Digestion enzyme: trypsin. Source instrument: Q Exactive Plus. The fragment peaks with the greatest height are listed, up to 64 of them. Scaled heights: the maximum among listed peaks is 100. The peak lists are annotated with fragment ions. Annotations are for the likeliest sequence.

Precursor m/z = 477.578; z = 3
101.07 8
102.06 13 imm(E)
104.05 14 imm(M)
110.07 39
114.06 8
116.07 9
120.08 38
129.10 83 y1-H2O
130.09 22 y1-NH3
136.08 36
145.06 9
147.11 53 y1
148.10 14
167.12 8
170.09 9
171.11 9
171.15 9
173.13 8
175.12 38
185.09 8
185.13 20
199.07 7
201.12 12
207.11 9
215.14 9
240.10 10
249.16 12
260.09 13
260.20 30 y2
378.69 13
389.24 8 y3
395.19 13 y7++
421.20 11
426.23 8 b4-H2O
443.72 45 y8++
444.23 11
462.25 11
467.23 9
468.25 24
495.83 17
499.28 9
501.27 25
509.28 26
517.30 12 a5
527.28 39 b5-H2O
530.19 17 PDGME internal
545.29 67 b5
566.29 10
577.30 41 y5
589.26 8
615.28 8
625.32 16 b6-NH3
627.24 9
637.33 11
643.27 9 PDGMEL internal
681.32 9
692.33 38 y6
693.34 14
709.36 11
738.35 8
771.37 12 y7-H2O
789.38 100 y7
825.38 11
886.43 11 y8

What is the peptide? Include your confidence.
- KVESTPPDGMELK - almost certain